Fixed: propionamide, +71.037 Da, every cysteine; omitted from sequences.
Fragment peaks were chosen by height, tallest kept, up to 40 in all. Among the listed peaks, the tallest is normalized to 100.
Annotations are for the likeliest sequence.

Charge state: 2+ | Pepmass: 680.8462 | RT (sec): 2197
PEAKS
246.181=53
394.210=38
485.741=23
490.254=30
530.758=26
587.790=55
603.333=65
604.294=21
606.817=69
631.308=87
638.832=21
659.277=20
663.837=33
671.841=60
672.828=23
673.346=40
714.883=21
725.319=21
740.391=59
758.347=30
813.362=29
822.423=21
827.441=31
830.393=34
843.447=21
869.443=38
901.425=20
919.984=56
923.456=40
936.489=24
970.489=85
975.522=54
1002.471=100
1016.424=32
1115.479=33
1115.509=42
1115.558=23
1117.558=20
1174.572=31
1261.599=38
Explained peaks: y2 246.18 | y8^2+ 485.74 | y4 490.25 | y10^2+ 587.79 | y5 603.33 | y11^2+ 631.31 | prec-H2O^2+ 671.84 | y6 740.39 | b7 758.35 | y7 869.44 | y8 970.49 | b10 1115.51 | y9 1117.56 | y10 1174.57 | y11 1261.60
Rank 1: VSGFTEHIEDVK
Conf.: 99%
Elemental formula: C60H93N15O21 | Error: +7.9 ppm | Cleavages seen: 9 of 11 | Protein's organism: Homo sapiens | Neutral mass: 1359.678 Da | Residues whose order the peaks leave open: E9-D10, V11-K12

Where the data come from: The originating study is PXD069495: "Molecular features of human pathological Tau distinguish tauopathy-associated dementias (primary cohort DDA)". Taxon: Homo sapiens. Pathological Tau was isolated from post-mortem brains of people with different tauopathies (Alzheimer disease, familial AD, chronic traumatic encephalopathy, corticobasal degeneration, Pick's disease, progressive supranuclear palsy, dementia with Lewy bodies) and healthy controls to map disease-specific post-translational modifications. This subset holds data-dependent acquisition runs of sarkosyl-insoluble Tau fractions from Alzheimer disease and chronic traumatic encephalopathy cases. Recorded for this sample: material: cerebral cortex; clinical group: chronic traumatic encephalopathy; extract: sarkosyl-insoluble fraction. Proteolysis was carried out with trypsin. MS instrument: timsTOF Pro.